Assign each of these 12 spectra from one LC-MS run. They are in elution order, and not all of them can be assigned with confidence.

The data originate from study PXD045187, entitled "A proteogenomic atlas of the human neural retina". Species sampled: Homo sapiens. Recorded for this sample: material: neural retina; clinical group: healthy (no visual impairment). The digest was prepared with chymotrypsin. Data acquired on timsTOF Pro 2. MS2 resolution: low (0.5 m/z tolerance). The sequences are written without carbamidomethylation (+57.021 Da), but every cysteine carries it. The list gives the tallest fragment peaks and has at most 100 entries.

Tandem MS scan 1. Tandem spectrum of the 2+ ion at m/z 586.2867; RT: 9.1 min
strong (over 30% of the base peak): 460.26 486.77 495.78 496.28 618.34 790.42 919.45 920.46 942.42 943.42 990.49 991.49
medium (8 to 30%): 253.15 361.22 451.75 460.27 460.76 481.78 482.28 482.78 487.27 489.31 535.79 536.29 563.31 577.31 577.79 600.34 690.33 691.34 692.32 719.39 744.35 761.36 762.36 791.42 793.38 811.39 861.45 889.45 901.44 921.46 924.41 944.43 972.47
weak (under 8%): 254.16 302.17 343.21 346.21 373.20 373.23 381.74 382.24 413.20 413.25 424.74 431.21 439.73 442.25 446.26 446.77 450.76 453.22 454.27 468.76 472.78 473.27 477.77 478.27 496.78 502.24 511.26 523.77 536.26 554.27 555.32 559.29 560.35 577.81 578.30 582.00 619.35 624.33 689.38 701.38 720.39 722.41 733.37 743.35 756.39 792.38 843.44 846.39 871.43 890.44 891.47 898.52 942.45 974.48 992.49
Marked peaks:
253.15	y2+
343.21	b3-H2O+
361.22	b3+
382.24	y3+
453.22	y4+
460.26	b8++
489.31	b4+
495.78	b9++
535.79	y9++
536.26	y5-H2O+
554.27	y5+
577.31	p-H2O++
600.34	b5-H2O+
618.34	b5+
619.35	b5+ isotope
701.38	b6-H2O+
719.39	b6+
720.39	b6+ isotope
790.42	b7+
791.42	b7+ isotope
793.38	y7-H2O+
811.39	y7+
891.47	a8+
901.44	b8-H2O+
919.45	b8+
920.46	b8+ isotope
924.41	y8-H2O+
942.42	y8+
972.47	b9-H2O+
990.49	b9+
991.49	b9+ isotope
Suggested sequence: TKMKETAEAY
Probability correct: 0.99
Chemical formula: C50H82N12O18S
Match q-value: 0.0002
Source protein: Endoplasmic reticulum chaperone BiP (HSPA5, P11021)
Residues: 151-160

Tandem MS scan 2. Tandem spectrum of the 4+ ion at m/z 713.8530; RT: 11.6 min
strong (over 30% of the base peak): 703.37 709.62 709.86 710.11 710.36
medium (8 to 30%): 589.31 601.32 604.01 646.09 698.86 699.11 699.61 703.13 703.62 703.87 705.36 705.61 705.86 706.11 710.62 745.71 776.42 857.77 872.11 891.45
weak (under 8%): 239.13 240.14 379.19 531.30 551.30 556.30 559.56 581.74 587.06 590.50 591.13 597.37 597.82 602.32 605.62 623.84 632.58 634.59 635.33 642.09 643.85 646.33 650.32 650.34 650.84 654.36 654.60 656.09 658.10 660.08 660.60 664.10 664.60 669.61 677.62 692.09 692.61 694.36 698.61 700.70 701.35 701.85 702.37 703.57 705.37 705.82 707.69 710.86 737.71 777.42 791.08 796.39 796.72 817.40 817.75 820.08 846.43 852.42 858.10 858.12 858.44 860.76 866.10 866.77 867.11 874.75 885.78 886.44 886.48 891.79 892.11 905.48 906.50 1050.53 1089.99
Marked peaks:
635.33	b5+
709.62	p-H2O++++
857.77	b24+++
891.45	b25+++
905.48	y7+
Suggested sequence: KHNVRGVVSMANNGPNTNGSQFFITY
Probability correct: 0.90
Chemical formula: C124H190N38O38S
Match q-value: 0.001
Source protein: Peptidyl-prolyl cis-trans isomerase-like 3 (PPIL3, Q9H2H8)
Residues: 80-105

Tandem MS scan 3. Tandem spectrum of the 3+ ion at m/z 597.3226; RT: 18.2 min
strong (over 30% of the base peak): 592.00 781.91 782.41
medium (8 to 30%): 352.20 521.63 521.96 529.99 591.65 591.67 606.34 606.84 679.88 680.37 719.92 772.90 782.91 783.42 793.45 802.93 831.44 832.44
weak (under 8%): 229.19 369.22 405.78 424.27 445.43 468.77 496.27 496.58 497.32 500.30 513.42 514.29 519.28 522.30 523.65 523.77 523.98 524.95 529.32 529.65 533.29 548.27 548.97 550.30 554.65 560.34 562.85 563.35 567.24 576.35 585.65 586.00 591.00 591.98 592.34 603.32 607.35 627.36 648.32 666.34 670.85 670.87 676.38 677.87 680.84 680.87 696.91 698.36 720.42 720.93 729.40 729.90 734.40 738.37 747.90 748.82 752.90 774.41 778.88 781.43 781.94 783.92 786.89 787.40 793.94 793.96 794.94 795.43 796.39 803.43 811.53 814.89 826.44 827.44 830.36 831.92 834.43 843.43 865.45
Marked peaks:
352.20	y2+
521.63	y13+++
591.67	p-H2O+++
666.34	y5+
680.37	b6-NH3+
719.92	b13++
772.90	y13-H2O++
781.91	y13++
793.45	b14++
831.44	y14++
865.45	y7+
Suggested sequence: KVPSREIDKAEGKFW
Probability correct: 0.99
Chemical formula: C82H128N22O23
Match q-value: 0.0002
Source protein: Splicing factor 3A subunit 2 (SF3A2, Q15428)
Residues: 182-196

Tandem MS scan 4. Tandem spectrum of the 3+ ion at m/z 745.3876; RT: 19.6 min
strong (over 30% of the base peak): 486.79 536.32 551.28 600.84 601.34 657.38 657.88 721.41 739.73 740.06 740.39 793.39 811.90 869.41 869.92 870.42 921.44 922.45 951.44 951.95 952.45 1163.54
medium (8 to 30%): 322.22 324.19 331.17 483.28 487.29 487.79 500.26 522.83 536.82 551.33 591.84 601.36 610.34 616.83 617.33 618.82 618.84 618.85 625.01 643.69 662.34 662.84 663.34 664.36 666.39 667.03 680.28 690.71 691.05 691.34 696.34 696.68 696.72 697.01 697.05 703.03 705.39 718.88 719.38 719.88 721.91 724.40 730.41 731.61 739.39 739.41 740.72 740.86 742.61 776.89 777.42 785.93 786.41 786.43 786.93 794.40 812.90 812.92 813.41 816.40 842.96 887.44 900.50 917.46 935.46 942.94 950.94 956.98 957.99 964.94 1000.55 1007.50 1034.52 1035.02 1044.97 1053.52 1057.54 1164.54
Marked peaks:
322.22	y2+
483.28	b4-NH3+
486.79	b8++
500.26	b4+
536.32	b9++
551.28	y4+
600.84	b10++
601.34	b5+
657.38	b11++
664.36	y5+
721.41	b12++
739.73	p-H2O+++
785.93	b13++
793.39	y6+
794.40	y6+ isotope
921.44	y7+
922.45	y7+ isotope
956.98	b16++
1034.52	y8+
1035.02	b17++
1163.54	y9+
1164.54	y9+ isotope
Suggested sequence: KNTRTNEKVELQELNDRF
Probability correct: 0.99
Chemical formula: C94H156N30O33
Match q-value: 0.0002
Source protein: Vimentin (VIM, P08670)
Residues: 97-114

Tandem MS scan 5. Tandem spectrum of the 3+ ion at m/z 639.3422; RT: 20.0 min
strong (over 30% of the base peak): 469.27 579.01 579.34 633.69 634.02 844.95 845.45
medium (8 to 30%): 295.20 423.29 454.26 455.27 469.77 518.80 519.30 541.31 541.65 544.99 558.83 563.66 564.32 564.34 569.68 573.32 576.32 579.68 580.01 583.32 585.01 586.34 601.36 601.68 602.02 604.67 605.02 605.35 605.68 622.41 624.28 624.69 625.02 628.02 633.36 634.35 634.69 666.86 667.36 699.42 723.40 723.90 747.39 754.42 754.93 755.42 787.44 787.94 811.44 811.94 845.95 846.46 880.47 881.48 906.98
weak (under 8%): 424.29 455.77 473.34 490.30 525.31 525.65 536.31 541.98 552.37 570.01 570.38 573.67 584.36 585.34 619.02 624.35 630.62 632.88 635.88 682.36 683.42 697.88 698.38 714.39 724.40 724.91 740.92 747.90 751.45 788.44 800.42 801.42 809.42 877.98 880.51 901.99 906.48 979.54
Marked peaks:
295.20	y2+
423.29	y3+
454.26	b4-NH3+
469.27	b8++
490.30	y8++
518.80	b9++
558.83	y9++
579.01	b15+++
583.32	b10++
622.41	y5+
633.69	p-H2O+++
666.86	y11++
683.42	b12++
723.40	y12++
747.39	b13++
751.45	y6+
787.44	y13++
800.42	b7+
811.44	b14++
844.95	y14++
880.47	y7+
979.54	y8+
Suggested sequence: NIDKISEHVEEAKKLY
Probability correct: 0.99
Chemical formula: C85H138N22O28
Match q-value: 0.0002
Source protein: Syntaxin-3 (STX3, Q13277)
Residues: 45-60

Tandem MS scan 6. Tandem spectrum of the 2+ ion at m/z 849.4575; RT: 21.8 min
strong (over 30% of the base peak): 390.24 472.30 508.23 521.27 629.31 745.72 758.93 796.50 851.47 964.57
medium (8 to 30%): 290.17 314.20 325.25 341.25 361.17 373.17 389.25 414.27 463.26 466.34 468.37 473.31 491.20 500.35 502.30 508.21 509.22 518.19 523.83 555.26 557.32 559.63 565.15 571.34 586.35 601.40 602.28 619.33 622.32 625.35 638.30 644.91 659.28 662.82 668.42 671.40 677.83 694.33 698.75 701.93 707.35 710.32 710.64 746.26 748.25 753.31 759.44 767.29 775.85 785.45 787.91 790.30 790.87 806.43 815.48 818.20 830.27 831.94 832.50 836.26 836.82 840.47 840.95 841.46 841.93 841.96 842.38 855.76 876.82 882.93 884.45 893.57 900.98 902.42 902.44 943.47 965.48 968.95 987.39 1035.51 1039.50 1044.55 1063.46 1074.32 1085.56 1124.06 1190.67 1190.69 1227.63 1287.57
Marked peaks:
325.25	b3-H2O+
472.30	b4+
473.31	b4+ isotope
491.20	y4-NH3+
508.23	y4+
509.22	y4+ isotope
668.42	b6+
758.93	b14++
796.50	b7+
840.47	p-H2O++
893.57	b8+
902.42	y8+
1190.67	b11+
Suggested sequence: KTLEPVKPPTVPNDY
Probability correct: 0.99
Chemical formula: C78H124N18O24
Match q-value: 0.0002
Source protein: Abl interactor 1 (ABI1, Q8IZP0)
Residues: 199-213

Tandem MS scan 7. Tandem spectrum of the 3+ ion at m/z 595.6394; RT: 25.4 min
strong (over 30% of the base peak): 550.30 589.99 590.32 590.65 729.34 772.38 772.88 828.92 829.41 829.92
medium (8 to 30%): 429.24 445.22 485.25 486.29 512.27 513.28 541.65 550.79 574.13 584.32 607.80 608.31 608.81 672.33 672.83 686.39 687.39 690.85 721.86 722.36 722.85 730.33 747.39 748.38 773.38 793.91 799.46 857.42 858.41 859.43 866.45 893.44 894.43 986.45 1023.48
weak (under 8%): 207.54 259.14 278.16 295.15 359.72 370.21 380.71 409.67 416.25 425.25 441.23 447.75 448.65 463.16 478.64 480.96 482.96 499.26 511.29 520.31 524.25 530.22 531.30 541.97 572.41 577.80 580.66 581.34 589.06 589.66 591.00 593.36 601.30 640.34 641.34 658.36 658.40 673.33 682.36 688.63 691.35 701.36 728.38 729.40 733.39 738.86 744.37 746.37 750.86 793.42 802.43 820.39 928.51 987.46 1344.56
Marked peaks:
425.25	b4-NH3+
429.24	y6++
486.29	b12+++
550.30	y8++
584.32	b10-H2O++
589.99	p-H2O+++
593.36	b10++
607.80	y9++
672.33	y10++
686.39	b6+
721.86	y11++
729.34	y5+
772.38	y12++
793.91	b13-NH3++ or b13-H2O++
799.46	b7+
802.43	b13++
828.92	y13++
857.42	y6+
858.41	y6+ isotope
928.51	b8+
986.45	y7+
987.46	y7+ isotope
Suggested sequence: KLTVEDLEKERDFY
Probability correct: 0.99
Chemical formula: C80H125N19O27
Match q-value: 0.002
Source protein: Microtubule-associated protein RP/EB family member 1 (MAPRE1, Q15691)
Residues: 204-217

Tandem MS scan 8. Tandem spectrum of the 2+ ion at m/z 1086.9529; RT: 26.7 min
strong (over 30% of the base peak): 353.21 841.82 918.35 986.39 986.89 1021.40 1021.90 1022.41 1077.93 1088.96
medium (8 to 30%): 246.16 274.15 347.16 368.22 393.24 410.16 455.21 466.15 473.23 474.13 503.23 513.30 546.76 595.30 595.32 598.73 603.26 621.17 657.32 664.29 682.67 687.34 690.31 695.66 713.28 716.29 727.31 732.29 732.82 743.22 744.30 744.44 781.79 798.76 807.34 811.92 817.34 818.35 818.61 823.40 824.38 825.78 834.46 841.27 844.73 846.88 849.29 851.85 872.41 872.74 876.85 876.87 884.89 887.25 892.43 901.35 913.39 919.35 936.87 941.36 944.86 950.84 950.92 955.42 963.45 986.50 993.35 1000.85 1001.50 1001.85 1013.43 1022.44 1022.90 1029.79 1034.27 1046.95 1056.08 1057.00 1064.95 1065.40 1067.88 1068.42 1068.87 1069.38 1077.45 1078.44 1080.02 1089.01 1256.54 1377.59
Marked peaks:
274.15	y3+
603.26	b6+
732.29	b7+
892.43	y8+
918.35	b9+
919.35	b9+ isotope
986.39	b18++
1021.40	y9+
1065.40	b10+
1077.93	p-H2O++
Suggested sequence: VGEGMEEGEFSEAREDM(ox)AAL
Probability correct: 0.99
Chemical formula: C88H137N23O37S2
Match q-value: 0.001

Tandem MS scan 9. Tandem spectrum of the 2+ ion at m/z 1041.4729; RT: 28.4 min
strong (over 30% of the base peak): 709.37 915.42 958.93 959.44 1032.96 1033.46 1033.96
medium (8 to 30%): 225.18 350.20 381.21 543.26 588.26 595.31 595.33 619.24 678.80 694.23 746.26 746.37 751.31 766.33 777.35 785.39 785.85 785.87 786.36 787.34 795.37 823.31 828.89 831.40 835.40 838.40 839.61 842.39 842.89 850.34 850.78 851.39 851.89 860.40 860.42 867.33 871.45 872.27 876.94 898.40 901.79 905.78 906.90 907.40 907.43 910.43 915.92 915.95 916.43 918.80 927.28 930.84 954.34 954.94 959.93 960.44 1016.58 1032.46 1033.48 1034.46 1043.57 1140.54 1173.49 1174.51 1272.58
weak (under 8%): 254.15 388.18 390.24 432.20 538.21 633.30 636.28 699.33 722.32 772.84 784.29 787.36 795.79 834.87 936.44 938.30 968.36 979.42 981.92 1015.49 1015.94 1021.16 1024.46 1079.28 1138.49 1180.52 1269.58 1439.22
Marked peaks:
381.21	y3+
595.33	y5+
709.37	y6+
838.40	y7+
898.40	b7-NH3+
915.42	b7+
959.44	b16++
1032.96	p-H2O++
1033.46	p-NH3++
1173.49	b9+
1174.51	b9+ isotope
Suggested sequence: QEEMLQREEAENTLQSF
Probability correct: 0.80

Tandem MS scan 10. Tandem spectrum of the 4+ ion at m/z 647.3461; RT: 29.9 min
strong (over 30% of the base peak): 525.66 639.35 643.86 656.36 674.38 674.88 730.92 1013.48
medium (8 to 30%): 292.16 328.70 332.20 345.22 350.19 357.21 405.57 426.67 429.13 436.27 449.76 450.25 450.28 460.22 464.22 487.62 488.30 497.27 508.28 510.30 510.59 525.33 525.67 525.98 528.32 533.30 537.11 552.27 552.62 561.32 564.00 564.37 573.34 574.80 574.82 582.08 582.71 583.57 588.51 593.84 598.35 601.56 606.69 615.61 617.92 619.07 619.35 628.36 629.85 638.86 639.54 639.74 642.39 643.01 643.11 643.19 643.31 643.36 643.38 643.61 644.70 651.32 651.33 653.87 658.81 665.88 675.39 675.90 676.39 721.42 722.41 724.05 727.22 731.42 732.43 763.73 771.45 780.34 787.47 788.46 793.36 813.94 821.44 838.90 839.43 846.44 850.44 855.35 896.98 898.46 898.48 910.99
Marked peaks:
525.66	y13+++
656.36	b5+
674.38	y11++
730.92	y12++
787.47	y13++
898.46	b7+
1013.48	b8+
Suggested sequence: ERIQELEDLLAKEKDNSRRML
Probability correct: 0.98
Chemical formula: C108H188N34O37S
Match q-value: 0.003
Source protein: Lamin-B1 (LMNB1, P20700)
Residues: 319-339

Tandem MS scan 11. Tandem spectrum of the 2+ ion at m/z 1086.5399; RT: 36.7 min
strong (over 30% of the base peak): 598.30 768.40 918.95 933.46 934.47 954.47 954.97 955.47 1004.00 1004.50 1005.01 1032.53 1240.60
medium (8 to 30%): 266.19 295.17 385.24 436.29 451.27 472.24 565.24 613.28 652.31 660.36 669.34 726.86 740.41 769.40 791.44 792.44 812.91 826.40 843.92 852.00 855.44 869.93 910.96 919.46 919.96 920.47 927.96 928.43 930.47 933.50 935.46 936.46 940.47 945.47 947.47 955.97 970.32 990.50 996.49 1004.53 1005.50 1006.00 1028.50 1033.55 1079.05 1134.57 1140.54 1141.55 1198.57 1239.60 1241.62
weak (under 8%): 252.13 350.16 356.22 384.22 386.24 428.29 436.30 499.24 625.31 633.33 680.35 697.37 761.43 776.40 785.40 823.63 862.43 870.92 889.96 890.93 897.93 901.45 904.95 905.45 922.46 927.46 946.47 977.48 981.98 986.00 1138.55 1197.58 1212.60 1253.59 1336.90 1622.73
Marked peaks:
428.29	b4+
660.36	b6-H2O+
776.40	b14++
791.44	b7+
918.95	b17++
920.47	b8+
933.46	y9+
954.47	b18++
977.48	b9+
1004.50	b19++
1032.53	y10+
1033.55	y10+ isotope
1140.54	b10+
1141.55	b10+ isotope
1239.60	b11+
1622.73	b15+
Suggested sequence: LADKSYIEGYVPSQADVAVF
Probability correct: 0.99
Chemical formula: C100H150N22O32
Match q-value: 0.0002
Source protein: Elongation factor 1-beta (EEF1B2, P24534)
Residues: 19-38

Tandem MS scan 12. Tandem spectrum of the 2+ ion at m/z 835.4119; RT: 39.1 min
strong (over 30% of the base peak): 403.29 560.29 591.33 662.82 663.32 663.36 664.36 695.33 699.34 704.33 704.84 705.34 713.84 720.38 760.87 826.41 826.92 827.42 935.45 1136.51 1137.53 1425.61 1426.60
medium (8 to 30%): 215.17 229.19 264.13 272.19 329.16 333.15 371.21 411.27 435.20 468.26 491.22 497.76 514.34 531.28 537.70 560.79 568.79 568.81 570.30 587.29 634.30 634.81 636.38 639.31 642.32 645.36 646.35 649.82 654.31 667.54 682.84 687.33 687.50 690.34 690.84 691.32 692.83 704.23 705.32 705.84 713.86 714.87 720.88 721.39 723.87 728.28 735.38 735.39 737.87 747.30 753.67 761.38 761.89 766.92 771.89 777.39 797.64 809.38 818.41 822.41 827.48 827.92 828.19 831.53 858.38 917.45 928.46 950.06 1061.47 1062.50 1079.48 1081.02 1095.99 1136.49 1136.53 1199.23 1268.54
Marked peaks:
403.29	y4+
435.20	a4+
591.33	y6+
645.36	b6-H2O+
662.82	b15++
663.36	b6+
720.38	b7+
735.38	y8+
777.39	b8+
818.41	y9-H2O+
826.41	p-H2O++
917.45	b10-H2O+
935.45	b10+
1061.47	b12-H2O+
1062.50	b12-NH3+
1079.48	b12+
1136.51	b13+
1425.61	b16+
1426.60	b16+ isotope
Suggested sequence: (pyro)-QLTHSLGGGTGSGMGTLL
Probability correct: 0.99
Chemical formula: C70H116N20O25S
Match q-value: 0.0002